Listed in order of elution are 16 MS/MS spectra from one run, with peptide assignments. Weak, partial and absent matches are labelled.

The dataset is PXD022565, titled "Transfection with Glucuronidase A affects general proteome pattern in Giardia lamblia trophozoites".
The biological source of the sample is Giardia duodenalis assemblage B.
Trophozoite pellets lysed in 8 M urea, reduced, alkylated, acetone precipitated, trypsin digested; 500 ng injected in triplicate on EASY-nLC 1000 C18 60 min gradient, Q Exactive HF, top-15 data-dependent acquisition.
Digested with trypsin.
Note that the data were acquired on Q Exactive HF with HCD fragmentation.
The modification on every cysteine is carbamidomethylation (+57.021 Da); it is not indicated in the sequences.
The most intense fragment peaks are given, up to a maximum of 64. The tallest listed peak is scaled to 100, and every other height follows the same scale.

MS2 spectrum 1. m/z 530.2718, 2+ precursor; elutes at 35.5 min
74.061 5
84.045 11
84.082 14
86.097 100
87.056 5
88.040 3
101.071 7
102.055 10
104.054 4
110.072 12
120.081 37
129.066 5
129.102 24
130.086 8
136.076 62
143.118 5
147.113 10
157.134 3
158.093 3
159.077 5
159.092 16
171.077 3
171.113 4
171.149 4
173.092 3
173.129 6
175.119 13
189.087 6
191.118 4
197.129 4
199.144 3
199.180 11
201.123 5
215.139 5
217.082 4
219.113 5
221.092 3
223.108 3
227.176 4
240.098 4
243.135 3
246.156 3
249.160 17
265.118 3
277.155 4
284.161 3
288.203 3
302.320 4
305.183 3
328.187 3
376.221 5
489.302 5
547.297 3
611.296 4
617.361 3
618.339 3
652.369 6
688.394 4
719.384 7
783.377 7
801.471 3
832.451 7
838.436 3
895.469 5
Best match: YGWYLAGTK with an M+1 precursor (highly likely)
Ion assignments: 74.061 [Imm-T], 84.082 [Imm-K-NH3], 86.097 [Imm-L/I], 101.071 [int AG-CO], 129.066 [int AG], 129.102 [y1-H2O], 130.086 [y1-NH3], 136.076 [Imm-Y], 147.113 [y1], 159.077 [int GT], 159.092 [Imm-W], 221.092 [b2], 249.160 [int YL-CO], 277.155 [int YL], 305.183 [y3], 376.221 [y4], 489.302 [y5], 652.369 [y6], 838.436 [y7], 895.469 [y8]

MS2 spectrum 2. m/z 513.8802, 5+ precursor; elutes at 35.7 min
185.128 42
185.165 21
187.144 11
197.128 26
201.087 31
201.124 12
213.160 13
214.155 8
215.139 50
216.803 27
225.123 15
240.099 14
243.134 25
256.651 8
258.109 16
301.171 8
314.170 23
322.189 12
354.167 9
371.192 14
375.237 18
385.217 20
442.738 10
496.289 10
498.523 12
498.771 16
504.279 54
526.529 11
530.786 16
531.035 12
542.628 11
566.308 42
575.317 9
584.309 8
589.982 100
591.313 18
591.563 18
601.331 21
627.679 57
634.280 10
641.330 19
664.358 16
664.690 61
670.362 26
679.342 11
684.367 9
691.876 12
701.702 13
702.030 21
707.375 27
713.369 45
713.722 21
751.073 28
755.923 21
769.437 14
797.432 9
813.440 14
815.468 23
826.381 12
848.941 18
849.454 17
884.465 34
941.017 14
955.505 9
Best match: none found

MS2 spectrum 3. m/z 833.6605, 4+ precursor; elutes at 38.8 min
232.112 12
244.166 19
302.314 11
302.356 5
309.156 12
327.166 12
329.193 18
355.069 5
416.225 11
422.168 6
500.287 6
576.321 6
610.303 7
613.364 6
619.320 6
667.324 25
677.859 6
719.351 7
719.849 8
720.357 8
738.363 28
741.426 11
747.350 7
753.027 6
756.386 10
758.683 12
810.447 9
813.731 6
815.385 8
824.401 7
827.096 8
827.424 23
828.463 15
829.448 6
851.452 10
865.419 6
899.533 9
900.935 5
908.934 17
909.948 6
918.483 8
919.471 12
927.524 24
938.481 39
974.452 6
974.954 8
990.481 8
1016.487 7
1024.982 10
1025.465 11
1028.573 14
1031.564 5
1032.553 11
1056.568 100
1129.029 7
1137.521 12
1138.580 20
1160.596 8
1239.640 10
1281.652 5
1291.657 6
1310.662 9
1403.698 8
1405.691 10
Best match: LRTELQSVEPQTMSSMNSATSISIAGGHSPGR with an M+2 precursor (almost certain)
Ion assignments: 309.156 [int PQT-H2O], 327.166 [int PQT], 329.193 [y3], 416.225 [y4], 500.287 [b4], 610.303 [y6], 613.364 [b5], 667.324 [y7], 720.357 [y8-H2O], 738.363 [y8], 741.426 [b6], 756.386 [y16++], 758.683 [y23+++], 810.447 [b7-H2O], 828.463 [b7], 851.452 [y9], 865.419 [y18++], 899.533 [a8], 900.935 [b16-H2O++], 908.934 [y19++], 909.948 [b16++], 927.524 [b8], 938.481 [y10], 974.452 [y20++], 974.954 [y20++ 13C], 1024.982 [y21++], 1028.573 [a9], 1056.568 [b9], 1129.029 [y23-NH3++], 1137.521 [y23++], 1138.580 [y12], 1239.640 [y13], 1310.662 [y14]

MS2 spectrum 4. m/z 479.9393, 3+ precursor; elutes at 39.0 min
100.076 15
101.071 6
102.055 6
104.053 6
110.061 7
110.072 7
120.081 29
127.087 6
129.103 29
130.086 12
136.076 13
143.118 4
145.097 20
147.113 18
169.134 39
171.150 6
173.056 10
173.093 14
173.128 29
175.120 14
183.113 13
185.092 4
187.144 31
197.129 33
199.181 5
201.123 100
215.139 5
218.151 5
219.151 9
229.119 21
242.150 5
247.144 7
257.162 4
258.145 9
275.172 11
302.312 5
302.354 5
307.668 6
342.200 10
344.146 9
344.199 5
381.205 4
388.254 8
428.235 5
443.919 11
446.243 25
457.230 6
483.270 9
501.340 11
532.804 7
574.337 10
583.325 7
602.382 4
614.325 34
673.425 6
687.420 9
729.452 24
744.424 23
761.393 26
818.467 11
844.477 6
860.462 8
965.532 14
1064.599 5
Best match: ATTVVFMIKPMAK with an M+1 precursor (almost certain)
Ion assignments: 104.053 [Imm-M], 120.081 [Imm-F], 129.103 [y1-H2O], 130.086 [y1-NH3], 145.097 [a2], 147.113 [y1], 173.093 [b2], 201.123 [y2-NH3], 218.151 [y2], 428.235 [y4-H2O], 446.243 [y4], 483.270 [y8++], 532.804 [y9++], 574.337 [y5], 687.420 [y6], 818.467 [y7], 965.532 [y8], 1064.599 [y9]

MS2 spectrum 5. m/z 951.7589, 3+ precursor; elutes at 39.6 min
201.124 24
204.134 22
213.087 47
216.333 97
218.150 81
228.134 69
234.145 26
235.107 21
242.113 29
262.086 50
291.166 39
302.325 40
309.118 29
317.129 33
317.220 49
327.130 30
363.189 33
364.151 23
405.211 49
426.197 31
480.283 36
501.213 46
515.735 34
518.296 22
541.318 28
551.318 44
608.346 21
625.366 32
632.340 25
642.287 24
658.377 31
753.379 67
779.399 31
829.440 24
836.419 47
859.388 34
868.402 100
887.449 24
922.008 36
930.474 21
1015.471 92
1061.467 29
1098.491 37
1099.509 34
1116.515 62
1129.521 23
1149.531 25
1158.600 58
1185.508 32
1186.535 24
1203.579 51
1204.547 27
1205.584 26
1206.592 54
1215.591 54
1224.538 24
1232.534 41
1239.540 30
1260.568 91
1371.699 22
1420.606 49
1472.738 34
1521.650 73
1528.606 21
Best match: MAPGSMQTSGINGVTCGSTFDSDAYVAK with an M+1 precursor (highly likely)
Ion assignments: 201.124 [y2-NH3], 218.150 [y2], 242.113 [int PGS], 317.220 [y3], 364.151 [int TFD], 405.211 [int AYVA], 426.197 [y8-NH3++], 480.283 [y4], 501.213 [int PGSMQ], 551.318 [y5], 753.379 [y7], 868.402 [y8], 1015.471 [y9], 1061.467 [b11], 1098.491 [y10-H2O], 1099.509 [y10-NH3], 1116.515 [y10], 1186.535 [y11-NH3], 1204.547 [a13], 1232.534 [b13], 1239.540 [y24-H2O++], 1260.568 [y12], 1420.606 [y13], 1521.650 [y14]

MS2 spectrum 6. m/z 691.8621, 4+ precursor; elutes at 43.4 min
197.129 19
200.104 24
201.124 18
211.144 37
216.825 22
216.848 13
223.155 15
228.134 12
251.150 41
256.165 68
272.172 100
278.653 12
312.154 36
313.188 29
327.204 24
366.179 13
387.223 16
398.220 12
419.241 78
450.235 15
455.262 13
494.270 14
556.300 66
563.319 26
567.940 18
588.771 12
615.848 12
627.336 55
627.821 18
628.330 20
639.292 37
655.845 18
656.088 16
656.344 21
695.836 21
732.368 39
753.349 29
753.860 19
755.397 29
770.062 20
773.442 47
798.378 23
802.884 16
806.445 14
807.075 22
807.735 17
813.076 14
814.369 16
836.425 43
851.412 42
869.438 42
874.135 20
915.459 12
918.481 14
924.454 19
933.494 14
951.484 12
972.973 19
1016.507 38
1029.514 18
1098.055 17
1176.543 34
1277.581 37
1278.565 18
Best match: AALAQIHLDKPVDITCFNQAHFPR with an M+2 precursor (almost certain)
Ion assignments: 197.129 [int PV], 200.104 [int AQ], 223.155 [int IH-CO], 251.150 [int IH], 256.165 [b3], 272.172 [y2], 278.653 [y4++], 312.154 [int PVD], 313.188 [int LAQ], 327.204 [b4], 366.179 [int HLD], 419.241 [y3], 455.262 [b5], 494.270 [int HLDK], 556.300 [y4], 567.940 [y14+++], 588.771 [y9++], 627.336 [y5], 639.292 [y10++], 655.845 [y22++++], 695.836 [y11++], 732.368 [y18+++], 753.349 [y12++], 755.397 [y6], 770.062 [y19+++], 802.884 [y13++], 836.425 [y21+++], 851.412 [y14++], 869.438 [y7], 915.459 [y15++], 972.973 [y16++], 1016.507 [y8], 1029.514 [y17++], 1098.055 [y18++], 1176.543 [y9], 1277.581 [y10]

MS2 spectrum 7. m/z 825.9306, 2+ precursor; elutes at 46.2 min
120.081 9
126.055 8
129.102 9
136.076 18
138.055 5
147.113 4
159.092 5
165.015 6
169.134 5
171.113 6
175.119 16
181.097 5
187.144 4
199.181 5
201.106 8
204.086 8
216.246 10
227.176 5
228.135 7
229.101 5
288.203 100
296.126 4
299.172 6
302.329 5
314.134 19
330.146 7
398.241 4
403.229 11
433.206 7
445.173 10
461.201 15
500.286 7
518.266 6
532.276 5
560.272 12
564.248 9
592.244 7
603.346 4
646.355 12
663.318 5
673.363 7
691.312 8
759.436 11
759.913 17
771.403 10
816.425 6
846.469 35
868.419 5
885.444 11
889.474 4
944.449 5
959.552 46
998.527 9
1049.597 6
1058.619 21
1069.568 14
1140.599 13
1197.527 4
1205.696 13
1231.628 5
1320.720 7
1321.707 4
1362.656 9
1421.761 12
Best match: MPTDFVLSIKDDIR with an M+1 precursor (almost certain)
Ion assignments: 120.081 [Imm-F], 175.119 [y1], 201.106 [a2], 229.101 [b2], 288.203 [y2], 296.126 [int PTD-H2O], 314.134 [int PTD], 330.146 [b3], 403.229 [y3], 445.173 [b4], 461.201 [int PTDF], 560.272 [int PTDFV], 564.248 [a5], 592.244 [b5], 603.346 [y10++], 646.355 [y5], 663.318 [a6], 691.312 [b6], 759.436 [y6], 759.913 [y13++], 816.425 [parent-H2O++], 846.469 [y7], 959.552 [y8], 1058.619 [y9], 1205.696 [y10], 1320.720 [y11], 1362.656 [b12], 1421.761 [y12]

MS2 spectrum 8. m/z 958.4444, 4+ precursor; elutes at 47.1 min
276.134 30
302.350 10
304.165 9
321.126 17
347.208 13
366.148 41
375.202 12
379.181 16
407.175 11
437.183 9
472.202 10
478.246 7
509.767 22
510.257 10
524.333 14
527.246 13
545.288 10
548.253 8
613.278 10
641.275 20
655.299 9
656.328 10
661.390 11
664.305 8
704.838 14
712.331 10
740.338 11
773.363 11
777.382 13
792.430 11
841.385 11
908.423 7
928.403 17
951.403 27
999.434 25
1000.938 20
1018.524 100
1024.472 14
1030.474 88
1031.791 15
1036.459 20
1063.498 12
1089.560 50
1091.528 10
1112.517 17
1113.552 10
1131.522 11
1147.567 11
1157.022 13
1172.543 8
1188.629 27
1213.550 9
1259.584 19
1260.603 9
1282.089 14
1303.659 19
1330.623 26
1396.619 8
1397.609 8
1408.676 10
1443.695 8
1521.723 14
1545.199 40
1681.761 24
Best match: AYMAGFVPSLNDHIMYTHVCSMDVAPEMHHVLR with an M+2 precursor (almost certain)
Ion assignments: 276.134 [int AGF], 304.165 [int GFV], 366.148 [b3], 375.202 [int AGFV], 407.175 [int MAGF], 437.183 [b4], 509.767 [y8++], 524.333 [y4], 527.246 [int PSLND], 545.288 [y9++], 613.278 [a6], 641.275 [b6], 661.390 [y5], 664.305 [int PSLNDH], 740.338 [b7], 792.430 [y6], 841.385 [y14++], 1018.524 [y8], 1030.474 [y26+++], 1063.498 [y27+++], 1089.560 [y9], 1112.517 [y28+++], 1131.522 [y29+++], 1157.022 [y19++], 1188.629 [y10], 1213.550 [y20++], 1282.089 [y21++], 1303.659 [y11], 1330.623 [y22-H2O++], 1396.619 [y23++], 1397.609 [b25-NH3++], 1521.723 [y13], 1545.199 [y26++], 1681.761 [y14]

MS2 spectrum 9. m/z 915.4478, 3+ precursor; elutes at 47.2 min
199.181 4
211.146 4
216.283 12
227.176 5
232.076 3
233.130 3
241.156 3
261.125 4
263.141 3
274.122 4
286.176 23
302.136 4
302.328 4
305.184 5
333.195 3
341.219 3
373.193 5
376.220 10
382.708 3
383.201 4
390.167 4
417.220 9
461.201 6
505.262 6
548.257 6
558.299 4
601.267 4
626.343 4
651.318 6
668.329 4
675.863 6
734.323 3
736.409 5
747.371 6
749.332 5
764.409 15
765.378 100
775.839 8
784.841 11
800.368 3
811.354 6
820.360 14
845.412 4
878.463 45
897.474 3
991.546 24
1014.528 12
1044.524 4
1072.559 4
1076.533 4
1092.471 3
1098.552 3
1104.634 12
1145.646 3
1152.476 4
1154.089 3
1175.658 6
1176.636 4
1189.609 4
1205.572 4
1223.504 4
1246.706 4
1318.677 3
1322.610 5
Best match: TALMMCSDTGKTEAAALLIPYEAGTK with an M+1 precursor (almost certain)
Ion assignments: 199.181 [int LL-CO], 211.146 [int IP], 227.176 [int LL], 233.130 [int PY-CO], 261.125 [int PY], 286.176 [b3], 302.136 [int TEA], 305.184 [y3], 376.220 [y4], 390.167 [int PYE], 417.220 [b4], 461.201 [int PYEA], 505.262 [y5], 548.257 [b5], 668.329 [y6], 747.371 [y7-H2O], 749.332 [b14++], 765.378 [y7], 775.839 [b15-H2O++], 784.841 [b15++], 811.354 [b16-H2O++], 820.360 [b16++], 878.463 [y8], 991.546 [y9], 1098.552 [y21++], 1104.634 [y10], 1175.658 [y11], 1246.706 [y12]

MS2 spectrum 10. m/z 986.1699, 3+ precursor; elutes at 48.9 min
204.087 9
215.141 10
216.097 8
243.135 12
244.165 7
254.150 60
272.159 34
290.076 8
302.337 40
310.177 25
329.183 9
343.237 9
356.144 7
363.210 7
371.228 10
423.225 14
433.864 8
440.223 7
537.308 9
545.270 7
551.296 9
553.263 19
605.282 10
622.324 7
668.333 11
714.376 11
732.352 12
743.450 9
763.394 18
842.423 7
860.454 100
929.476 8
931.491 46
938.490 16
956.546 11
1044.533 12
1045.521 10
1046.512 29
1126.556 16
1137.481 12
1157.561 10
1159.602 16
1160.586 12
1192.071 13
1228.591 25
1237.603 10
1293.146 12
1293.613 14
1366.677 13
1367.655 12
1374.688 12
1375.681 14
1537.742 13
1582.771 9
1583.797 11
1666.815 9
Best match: ASLVTTMYPDPIKYSQLDAPPINEYK with an M+2 precursor (almost certain)
Ion assignments: 216.097 [int SQ], 244.165 [a3], 254.150 [b3-H2O], 272.159 [b3], 310.177 [y2], 329.183 [int SQL], 371.228 [b4], 423.225 [int PDPI], 553.263 [y4], 714.376 [int PDPIKY], 763.394 [y6], 860.454 [y7], 929.476 [y16-H2O++], 931.491 [y8], 938.490 [y16++], 1044.533 [y18++], 1046.512 [y9], 1159.602 [y10], 1374.688 [y12], 1375.681 [y12 13C], 1537.742 [y13]

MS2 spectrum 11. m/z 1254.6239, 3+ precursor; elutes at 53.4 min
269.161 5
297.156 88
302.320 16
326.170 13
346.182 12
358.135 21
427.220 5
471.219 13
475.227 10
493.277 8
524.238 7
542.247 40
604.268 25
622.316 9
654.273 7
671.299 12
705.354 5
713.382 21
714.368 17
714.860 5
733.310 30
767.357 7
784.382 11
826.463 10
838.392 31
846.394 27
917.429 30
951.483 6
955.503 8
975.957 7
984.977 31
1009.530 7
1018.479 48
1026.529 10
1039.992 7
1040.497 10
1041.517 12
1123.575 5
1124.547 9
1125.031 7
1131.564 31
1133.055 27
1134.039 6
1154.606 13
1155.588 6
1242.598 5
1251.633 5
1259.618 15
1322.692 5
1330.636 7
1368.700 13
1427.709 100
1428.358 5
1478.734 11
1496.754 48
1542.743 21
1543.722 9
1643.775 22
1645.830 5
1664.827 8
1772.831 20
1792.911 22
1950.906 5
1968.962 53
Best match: DNQIAELKELVDGAPAQPVETDPAQLTALEEENGR with an M+1 precursor (almost certain)
Ion assignments: 297.156 [int PAQ], 326.170 [int PVE], 346.182 [y3], 358.135 [b3], 427.220 [int PVET], 471.219 [b4], 475.227 [y4], 493.277 [int PAQPV], 524.238 [b5-H2O], 542.247 [int PVETD], 604.268 [y5], 622.316 [int PAQPVE], 654.273 [b6-NH3], 671.299 [b6], 705.354 [y13-H2O++], 714.368 [y13++], 733.310 [y6], 767.357 [b7-NH3], 784.382 [b7], 846.394 [y7], 917.429 [y8], 984.977 [y18++], 1018.479 [y9], 1039.992 [y19-H2O++], 1040.497 [y19-NH3++], 1041.517 [b9], 1124.547 [y21-NH3++], 1131.564 [y10], 1133.055 [y21++], 1154.606 [b10], 1242.598 [y11-NH3], 1251.633 [b24++], 1259.618 [y11], 1368.700 [b12], 1427.709 [y13], 1478.734 [b14-H2O], 1496.754 [b14], 1542.743 [y14], 1643.775 [y15], 1645.830 [y31++], 1664.827 [b16], 1772.831 [y16], 1792.911 [b17], 1968.962 [y18]

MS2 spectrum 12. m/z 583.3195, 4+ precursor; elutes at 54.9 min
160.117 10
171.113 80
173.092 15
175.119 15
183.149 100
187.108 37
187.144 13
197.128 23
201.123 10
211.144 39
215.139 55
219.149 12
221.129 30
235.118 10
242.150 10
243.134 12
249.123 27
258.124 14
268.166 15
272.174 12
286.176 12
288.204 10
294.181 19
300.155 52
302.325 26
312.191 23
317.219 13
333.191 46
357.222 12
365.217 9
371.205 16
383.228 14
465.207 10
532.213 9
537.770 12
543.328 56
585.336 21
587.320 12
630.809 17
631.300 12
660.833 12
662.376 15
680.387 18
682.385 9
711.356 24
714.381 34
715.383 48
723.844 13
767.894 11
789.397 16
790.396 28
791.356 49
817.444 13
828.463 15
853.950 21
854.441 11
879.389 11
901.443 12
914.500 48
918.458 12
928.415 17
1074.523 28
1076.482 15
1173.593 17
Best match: GIEIPITALTFVCPHHPIWK with an M+1 precursor (almost certain)
Ion assignments: 171.113 [b2], 268.166 [int ITA-H2O], 286.176 [int ITA], 294.181 [int PIT-H2O], 300.155 [b3], 312.191 [int PIT], 333.191 [y2], 383.228 [int PITA], 537.770 [y8++], 543.328 [y4], 660.833 [y10++], 680.387 [y5], 711.356 [y11++], 767.894 [y12++], 817.444 [y6], 853.950 [y14++], 914.500 [y7], 1074.523 [y8], 1173.593 [y9]

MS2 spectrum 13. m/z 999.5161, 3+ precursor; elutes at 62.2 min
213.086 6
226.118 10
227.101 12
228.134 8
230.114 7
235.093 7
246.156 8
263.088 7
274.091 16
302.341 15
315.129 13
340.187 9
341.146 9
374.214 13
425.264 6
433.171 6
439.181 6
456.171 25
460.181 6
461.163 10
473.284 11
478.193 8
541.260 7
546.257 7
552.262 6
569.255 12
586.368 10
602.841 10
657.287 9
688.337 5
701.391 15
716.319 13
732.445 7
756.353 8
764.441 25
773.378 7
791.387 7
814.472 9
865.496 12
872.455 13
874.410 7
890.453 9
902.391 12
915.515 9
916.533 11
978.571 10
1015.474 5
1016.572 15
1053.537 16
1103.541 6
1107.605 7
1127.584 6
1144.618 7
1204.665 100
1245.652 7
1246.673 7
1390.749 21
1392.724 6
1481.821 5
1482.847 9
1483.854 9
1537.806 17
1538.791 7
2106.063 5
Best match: QGEYITVVPQDDIFWPELTPLEHLR with an M+1 precursor (almost certain)
Ion assignments: 226.118 [int PQ], 227.101 [int PE], 315.129 [b3], 340.187 [int PEL], 341.146 [int PQD], 374.214 [y6-NH3++], 425.264 [y3], 456.171 [int PQDD], 460.181 [b4-H2O], 461.163 [b4-NH3], 478.193 [b4], 569.255 [int PQDDI], 602.841 [y10++], 716.319 [int PQDDIF], 764.441 [y6], 773.378 [b7-H2O], 791.387 [b7], 865.496 [y7], 872.455 [b8-H2O], 890.453 [b8], 978.571 [y8], 1053.537 [y17++], 1107.605 [y9], 1204.665 [y10], 1390.749 [y11], 1537.806 [y12], 2106.063 [y17]

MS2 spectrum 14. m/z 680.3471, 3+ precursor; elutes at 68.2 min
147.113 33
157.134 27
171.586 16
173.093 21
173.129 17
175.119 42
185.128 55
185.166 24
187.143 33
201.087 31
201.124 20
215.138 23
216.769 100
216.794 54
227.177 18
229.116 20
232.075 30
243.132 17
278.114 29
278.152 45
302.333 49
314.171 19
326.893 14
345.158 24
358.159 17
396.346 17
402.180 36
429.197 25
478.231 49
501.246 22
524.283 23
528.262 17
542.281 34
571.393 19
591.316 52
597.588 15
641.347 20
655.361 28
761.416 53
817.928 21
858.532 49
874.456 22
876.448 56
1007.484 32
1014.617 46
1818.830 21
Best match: IALEDLVYNMDGILAEMK with an M+1 precursor (almost certain)
Ion assignments: 147.113 [y1], 157.134 [a2], 185.128 [b2], 278.152 [y2], 314.171 [int ALE], 358.159 [int LED], 429.197 [int ALED], 478.231 [y4], 542.281 [b5], 591.316 [y5], 655.361 [b6], 761.416 [y7], 876.448 [y8], 1007.484 [y9]

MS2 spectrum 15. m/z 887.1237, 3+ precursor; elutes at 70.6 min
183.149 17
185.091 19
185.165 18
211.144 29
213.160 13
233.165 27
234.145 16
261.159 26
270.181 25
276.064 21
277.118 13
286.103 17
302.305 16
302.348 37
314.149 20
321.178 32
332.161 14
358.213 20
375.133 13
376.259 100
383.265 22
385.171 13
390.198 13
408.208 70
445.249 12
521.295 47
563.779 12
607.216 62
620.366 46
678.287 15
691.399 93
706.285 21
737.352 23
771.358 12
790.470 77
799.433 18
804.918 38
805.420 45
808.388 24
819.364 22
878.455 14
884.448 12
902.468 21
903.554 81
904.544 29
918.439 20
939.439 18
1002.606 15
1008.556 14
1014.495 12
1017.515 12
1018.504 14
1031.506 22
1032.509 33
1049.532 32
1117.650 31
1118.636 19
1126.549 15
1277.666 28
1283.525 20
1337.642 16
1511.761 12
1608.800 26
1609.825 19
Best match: LFETNSPLFPSFCDVLVAVISSSK with an M+2 precursor (almost certain)
Ion assignments: 183.149 [int PL-CO], 185.091 [int SP], 185.165 [int VL-CO], 211.144 [int PL], 213.160 [int VL], 233.165 [a2], 234.145 [y2], 261.159 [b2], 270.181 [int VAV], 276.064 [int CD], 277.118 [int FE], 314.149 [int FPS-H2O], 321.178 [y3], 332.161 [int FPS], 358.213 [int PLF], 375.133 [int CDV], 383.265 [int VLVA], 390.198 [b3], 408.208 [y4], 521.295 [y5], 607.216 [int PSFCD], 620.366 [y6], 691.399 [y7], 706.285 [int PSFCDV], 771.358 [b7-H2O], 790.470 [y8], 804.918 [y15++], 805.420 [y15++ 13C], 878.455 [y16++], 884.448 [b8-H2O], 902.468 [b8], 903.554 [y9], 1002.606 [y10], 1031.506 [b9-H2O], 1032.509 [b9-NH3], 1049.532 [b9], 1117.650 [y11], 1277.666 [y12], 1511.761 [y14]

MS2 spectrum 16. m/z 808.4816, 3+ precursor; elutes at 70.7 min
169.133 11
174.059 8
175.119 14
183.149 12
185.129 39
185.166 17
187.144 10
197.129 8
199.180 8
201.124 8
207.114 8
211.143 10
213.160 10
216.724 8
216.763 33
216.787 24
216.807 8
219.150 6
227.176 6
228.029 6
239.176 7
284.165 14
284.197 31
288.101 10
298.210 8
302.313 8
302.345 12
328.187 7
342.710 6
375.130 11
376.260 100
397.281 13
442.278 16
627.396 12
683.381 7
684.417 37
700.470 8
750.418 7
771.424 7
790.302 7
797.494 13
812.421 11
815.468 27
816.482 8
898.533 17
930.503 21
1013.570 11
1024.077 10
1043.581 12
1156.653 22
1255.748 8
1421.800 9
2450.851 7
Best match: LAVIVDILSTAAVLIDGPTTGVKR with an M+1 precursor (highly likely)
Ion assignments: 175.119 [y1], 185.129 [b2], 284.197 [b3], 328.187 [int IVD], 397.281 [b4], 442.278 [y4-NH3], 815.468 [y8], 930.503 [y9], 1013.570 [y20++], 1043.581 [y10], 1156.653 [y11], 1255.748 [y12]